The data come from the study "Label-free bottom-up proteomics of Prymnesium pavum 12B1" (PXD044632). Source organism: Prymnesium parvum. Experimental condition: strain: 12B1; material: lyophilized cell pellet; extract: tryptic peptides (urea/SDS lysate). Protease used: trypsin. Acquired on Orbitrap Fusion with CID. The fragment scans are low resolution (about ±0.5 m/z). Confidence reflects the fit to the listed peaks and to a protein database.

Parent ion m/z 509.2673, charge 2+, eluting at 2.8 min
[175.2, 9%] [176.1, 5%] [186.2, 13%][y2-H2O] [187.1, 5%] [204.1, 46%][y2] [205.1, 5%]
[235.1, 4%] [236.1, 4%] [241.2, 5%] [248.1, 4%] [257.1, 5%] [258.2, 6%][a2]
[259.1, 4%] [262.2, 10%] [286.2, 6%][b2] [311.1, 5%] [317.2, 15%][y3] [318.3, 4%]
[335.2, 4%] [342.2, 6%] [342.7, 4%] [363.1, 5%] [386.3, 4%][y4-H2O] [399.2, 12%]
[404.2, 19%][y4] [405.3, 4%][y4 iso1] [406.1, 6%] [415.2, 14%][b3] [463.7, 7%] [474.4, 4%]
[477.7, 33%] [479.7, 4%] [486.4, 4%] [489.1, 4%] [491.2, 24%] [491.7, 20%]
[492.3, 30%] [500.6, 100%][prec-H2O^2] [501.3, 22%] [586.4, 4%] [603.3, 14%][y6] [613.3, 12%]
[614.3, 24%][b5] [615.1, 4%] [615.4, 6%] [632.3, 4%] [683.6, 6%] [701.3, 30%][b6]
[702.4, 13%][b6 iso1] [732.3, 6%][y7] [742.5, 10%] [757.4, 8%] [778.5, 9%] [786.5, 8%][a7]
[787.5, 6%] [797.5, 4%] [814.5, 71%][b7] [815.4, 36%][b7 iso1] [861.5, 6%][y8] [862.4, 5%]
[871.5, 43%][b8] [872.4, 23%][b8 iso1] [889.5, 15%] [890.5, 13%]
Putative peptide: REEAQSLGK, probability 99%
Mods: none
Elemental formula: C41H72N14O16
Monoisotopic mass: 1016.5251 Da
Precursor error: -4.9 ppm
Backbone bonds with an ion: 7 of 8
Protein: Uncharacterized protein (AB1Y20_020885, A0AB34JUU1)
Residues: 407-415
Taxon: Prymnesium parvum
Measured neutral mass: 1016.520 Da
Order not fixed by the main ion series: A4-Q5